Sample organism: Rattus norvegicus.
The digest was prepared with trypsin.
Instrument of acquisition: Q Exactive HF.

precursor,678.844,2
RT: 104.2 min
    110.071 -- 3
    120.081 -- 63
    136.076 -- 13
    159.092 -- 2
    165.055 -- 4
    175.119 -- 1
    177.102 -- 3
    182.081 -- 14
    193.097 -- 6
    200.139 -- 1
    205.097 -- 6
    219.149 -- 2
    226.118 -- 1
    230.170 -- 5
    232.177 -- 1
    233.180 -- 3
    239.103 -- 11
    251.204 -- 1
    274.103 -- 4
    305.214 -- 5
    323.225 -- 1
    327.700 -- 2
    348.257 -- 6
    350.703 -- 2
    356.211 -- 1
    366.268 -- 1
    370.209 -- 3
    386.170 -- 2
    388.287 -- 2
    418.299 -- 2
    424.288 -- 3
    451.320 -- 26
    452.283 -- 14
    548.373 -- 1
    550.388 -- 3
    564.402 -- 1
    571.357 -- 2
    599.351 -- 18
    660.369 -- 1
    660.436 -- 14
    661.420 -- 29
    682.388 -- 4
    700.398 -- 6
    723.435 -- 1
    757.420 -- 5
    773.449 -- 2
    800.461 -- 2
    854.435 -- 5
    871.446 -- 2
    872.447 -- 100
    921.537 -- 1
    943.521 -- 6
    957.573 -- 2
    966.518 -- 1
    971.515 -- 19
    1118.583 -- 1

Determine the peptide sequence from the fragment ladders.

Precursor m/z 678.844 at 2+ works out to 1355.673 Da neutral mass.

y-ion ladder, read starting at the C-terminus, from H2O plus a proton (19.018):
y1 182.081: +163.063 = Y
y2 239.103: +57.022 = G
y3 386.170: +147.067 = F
Subtracting the last y ion from MH+: 970.51 = a stretch of undetermined residues

Beginning at a proton (1.007), read the b ions from the N-terminus:
b1 452.283: +451.276 = F with the terminal +304.21
b2 599.351: +147.068 = F
b3 700.398: +101.047 = T
b4 757.420: +57.022 = G
b5 872.447: +115.027 = D
b6 971.515: +99.068 = V
b7 1118.583: +147.068 = F
Spacing between the final b ion and MH+ minus water: 220.09 = possibly G + Y (order not shown)

The assignment is [TMTpro]-FFTGDVFGY, and calculation gives its mass as 1355.672 Da.

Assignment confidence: 0.99
Fragment matches: 120.081 immonium F; 136.076 immonium Y; 177.102 internal FG-CO; 182.081 y1; 205.097 internal FG; 239.103 y2; 274.103 internal TGD; 305.214 whole tag; 386.170 y3; 424.288 a1; 452.283 b1; 571.357 a2; 599.351 b2; 682.388 b3-H2O; 700.398 b3; 757.420 b4; 854.435 b5-H2O; 872.447 b5; 943.521 a6; 971.515 b6; 1118.583 b7